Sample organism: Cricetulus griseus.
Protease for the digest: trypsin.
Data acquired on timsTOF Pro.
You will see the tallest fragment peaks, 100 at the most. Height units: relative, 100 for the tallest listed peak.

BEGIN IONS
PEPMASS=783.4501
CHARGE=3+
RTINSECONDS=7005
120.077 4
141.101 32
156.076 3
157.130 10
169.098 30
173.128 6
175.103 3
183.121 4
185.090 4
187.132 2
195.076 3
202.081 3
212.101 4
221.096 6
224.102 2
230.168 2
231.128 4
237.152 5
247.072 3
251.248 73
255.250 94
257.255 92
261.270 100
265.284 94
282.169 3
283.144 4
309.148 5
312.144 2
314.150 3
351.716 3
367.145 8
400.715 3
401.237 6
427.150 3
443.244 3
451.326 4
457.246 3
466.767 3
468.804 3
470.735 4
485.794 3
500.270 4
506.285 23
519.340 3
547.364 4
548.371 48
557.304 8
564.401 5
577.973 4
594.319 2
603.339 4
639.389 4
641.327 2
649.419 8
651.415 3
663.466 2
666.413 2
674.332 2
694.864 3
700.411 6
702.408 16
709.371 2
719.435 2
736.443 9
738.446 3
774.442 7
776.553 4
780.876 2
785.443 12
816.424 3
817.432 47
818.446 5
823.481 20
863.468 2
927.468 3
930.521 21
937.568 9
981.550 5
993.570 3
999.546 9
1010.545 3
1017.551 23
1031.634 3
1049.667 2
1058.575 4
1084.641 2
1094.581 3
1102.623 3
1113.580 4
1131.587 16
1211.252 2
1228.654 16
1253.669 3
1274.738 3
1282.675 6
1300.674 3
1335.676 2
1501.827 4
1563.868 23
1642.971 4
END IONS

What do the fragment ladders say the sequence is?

For the precursor at m/z 783.4501 in charge state 3+, the neutral mass is 2347.328 Da.

y fragments, read from the C-terminus, starting with one water and one proton (19.018):
y1 451.326: +432.308 = K(+304.21)
y2 548.371: +97.045 = P
y3 649.419: +101.048 = T
y4 736.443: +87.024 = S
y5 823.481: +87.038 = S
y7 1049.667: +226.186 = possibly L/I + L/I
Interval from the last y ion to the full peptide (MH+): 1298.67 = residues not identified by this step

b series (read from the N-terminus; start 1.007, a proton):
b2 506.285: +505.278 = a mass that would fit N + S, after taking off the terminal +304.21
b3 603.339: +97.054 = P
b4 702.408: +99.069 = V
b5 817.432: +115.024 = D
b6 930.521: +113.089 = L/I
b7 1017.551: +87.030 = S
b8 1131.587: +114.036 = N
b9 1228.654: +97.067 = P

Between the cleavages of b 1228.654 and y 1049.667, by the precursor mass: 71.02 = A

Reading, N- to C-terminus: <gap 505.278>PVDLSNPA<gap 226.186>SSTPK(tmtpro) (unresolved stretches are given as masses). I and L are not distinguished.

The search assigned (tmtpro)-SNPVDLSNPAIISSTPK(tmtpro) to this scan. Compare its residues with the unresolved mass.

505.278 = (tmtpro)-SN (calculated 505.282)
226.186 = II (calculated 226.168)
The whole peptide comes to 2347.324 Da, against 2347.328 measured.

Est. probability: 0.99
Fragment matches: y1 (451.33) | y2 (548.37) | y3 (649.42) | y4 (736.44) | y5 (823.48) | y7 (1049.67) | b2 (506.29) | b3 (603.34) | b4 (702.41) | b5 (817.43) | b6 (930.52) | b7 (1017.55) | b8 (1131.59) | b9 (1228.65) | y4-NH3 (719.44) | y7-H2O (1031.63) | b7-H2O (999.55) | b8-H2O (1113.58) | b10-NH3 (1282.68) | int IISS (401.24)